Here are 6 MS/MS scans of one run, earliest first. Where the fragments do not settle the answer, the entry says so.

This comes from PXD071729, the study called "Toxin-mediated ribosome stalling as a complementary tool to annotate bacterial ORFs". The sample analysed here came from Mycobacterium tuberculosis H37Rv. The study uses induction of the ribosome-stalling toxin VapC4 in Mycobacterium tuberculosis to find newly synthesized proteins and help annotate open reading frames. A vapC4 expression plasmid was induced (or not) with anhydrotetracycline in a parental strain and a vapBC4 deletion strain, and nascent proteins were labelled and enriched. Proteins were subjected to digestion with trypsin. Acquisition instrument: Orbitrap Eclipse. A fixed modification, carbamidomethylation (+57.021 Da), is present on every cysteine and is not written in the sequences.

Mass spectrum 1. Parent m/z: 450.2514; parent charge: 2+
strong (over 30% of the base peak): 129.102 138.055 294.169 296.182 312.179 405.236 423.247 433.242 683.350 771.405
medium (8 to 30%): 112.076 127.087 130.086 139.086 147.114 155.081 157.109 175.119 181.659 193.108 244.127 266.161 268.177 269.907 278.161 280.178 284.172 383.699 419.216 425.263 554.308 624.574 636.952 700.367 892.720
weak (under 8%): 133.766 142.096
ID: KAGGPNLDK
Reliability: 80%
Not ruled out: anything else, 20%
Precursor neutral mass: 898.488 Da
Matched peaks:
mz,ion
129.102,y1-H2O
130.086,y1-NH3
147.114,y1
244.127,y2-H2O
700.367,y7
771.405,y8

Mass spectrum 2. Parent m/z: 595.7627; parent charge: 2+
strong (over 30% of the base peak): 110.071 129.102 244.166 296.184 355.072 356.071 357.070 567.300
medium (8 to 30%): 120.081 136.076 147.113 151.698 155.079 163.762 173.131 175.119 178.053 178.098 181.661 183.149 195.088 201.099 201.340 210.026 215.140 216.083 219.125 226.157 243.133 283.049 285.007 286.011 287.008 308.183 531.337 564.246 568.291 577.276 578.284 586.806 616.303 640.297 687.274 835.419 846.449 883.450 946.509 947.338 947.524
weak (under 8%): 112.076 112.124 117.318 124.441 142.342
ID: HGEFDTMEPK
Reliability: 60%
Not ruled out: anything else, 40%
Precursor neutral mass: 1189.511 Da
Matched peaks:
mz,ion
110.071,imm(H)
120.081,imm(F)
129.102,y1-H2O
147.113,y1
195.088,b2
226.157,y2-H2O
244.166,y2
687.274,b6

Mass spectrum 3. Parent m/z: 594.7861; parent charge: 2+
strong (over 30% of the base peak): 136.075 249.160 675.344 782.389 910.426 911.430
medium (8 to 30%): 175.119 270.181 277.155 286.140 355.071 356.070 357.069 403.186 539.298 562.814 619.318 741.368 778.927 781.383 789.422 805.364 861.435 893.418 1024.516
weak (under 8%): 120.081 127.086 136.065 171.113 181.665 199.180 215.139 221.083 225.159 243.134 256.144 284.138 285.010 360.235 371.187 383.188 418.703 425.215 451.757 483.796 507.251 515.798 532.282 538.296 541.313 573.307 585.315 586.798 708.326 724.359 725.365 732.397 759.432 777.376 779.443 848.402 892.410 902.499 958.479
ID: [+42.0106]-TSPWPAGSTSR
Reliability: 85%
Not ruled out: anything else, 15%
Precursor neutral mass: 1187.558 Da
Matched peaks:
mz,ion
175.119,y1
507.251,y5
675.344,y7
861.435,y8
958.479,y9
Likely also present: YLEGGELSYR, 2+, precursor 593.79. Ions: b2 277.155, y3 425.215, y4 538.296, y6 724.359, y7 781.383, y8 910.426

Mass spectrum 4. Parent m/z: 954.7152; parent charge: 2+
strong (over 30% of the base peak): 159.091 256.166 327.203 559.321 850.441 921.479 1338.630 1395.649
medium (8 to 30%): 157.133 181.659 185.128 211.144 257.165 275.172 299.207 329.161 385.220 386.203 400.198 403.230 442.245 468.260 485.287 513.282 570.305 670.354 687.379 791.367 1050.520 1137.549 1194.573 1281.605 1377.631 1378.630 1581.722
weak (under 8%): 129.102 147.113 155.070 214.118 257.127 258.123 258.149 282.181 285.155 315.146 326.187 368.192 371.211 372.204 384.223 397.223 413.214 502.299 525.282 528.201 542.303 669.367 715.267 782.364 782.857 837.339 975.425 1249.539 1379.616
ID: no peptide assigned
Precursor neutral mass: 1907.416 Da
Seems to contain ions of: LAAAWGGSGSEAYQGVQQK, 2+, precursor 954.47. Ions: y1 147.113, b2 185.128, b3 256.166, y2 275.172, b4 327.203, y3 403.230, y4 502.299, b5 513.282, y5 559.321, b6 570.305, y6 687.379, y7 850.441, y8 921.479, y9 1050.520, y10 1137.549, y11 1194.573, y12 1281.605, y13 1338.630, y14 1395.649, y15 1581.722

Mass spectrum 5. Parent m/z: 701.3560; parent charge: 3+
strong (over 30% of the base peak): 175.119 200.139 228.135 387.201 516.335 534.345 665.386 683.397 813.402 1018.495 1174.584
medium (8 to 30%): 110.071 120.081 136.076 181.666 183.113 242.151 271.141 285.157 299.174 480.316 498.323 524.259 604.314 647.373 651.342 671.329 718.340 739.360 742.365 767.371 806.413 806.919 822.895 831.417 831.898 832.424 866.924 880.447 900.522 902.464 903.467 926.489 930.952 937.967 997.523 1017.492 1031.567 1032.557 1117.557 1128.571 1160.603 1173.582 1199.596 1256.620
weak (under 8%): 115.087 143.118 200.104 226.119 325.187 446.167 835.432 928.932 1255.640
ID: not identified
Precursor neutral mass: 2101.046 Da
Seems to contain ions of: NIGVDALDELADR, 2+, precursor 700.86. Ions: y1 175.119, b2 228.135, b3 285.157, y6 718.340, y7 831.417, y8 902.464, y11 1173.582

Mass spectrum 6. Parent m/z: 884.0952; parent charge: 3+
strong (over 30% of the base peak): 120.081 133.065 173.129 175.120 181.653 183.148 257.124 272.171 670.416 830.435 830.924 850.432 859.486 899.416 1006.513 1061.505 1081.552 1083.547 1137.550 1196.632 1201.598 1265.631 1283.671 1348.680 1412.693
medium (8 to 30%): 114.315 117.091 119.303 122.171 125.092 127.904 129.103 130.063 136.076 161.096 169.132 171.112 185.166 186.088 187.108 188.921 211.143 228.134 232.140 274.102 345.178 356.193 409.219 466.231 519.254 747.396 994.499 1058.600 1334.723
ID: unidentified
Precursor neutral mass: 2649.264 Da